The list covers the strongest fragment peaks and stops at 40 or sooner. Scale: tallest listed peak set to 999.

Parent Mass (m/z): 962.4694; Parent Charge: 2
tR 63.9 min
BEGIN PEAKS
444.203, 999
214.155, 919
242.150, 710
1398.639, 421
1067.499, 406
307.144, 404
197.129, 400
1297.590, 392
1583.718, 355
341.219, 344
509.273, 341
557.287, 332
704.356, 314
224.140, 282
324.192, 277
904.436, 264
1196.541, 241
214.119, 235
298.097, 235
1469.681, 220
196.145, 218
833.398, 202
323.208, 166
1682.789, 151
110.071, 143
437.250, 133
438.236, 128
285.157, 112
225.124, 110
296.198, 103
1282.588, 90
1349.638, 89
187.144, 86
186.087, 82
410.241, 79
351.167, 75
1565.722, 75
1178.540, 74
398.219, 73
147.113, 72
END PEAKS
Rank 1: QLVNATTEYAEFLHC[+57.0215]K
Conf.: confident
Mods: carbamidomethylation on C15
Theoretical neutral mass: 1922.9196 Da
Intensity explained: 89%
Bond coverage: 14 of 15
From protein: Dynamin-1 (DNM1, Q05193)
Organism: Homo sapiens
Observed mass: 1922.924 Da
Order taken from the database: Q1-L2
Peak labels: imm H = 110.071 | y1 = 147.113 | int(NA) = 186.087 | int(VN) = 214.119 | a2 = 214.155 | b2-H2O = 224.140 | b2-NH3 = 225.124 | b2 = 242.150 | int(VNA) = 285.157 | int(HC[+57.0215]) = 298.097 | y2 = 307.144 | b3-H2O = 323.208 | b3-NH3 = 324.192 | b3 = 341.219 | int(FLH) = 398.219 | b4-H2O = 437.250 | b4-NH3 = 438.236 | y3 = 444.203 | b5-NH3 = 509.273 | y4 = 557.287 | y5 = 704.356 | y6 = 833.398 | y7 = 904.436 | y8 = 1067.499 | y9-H2O = 1178.540 | y9 = 1196.541 | y10 = 1297.590 | b12-H2O = 1349.638 | y11 = 1398.639 | y12 = 1469.681 | y13 = 1583.718 | y14 = 1682.789

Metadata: organism=Homo sapiens. Recorded for this sample: clinical group: histologically normal; time: adult; material: frontal cortex; extract: basic reversed-phase peptide fractionation; method: basic reversed-phase fractionation, LTQ Orbitrap Elite; fraction: 12. Fragmentation = HCD.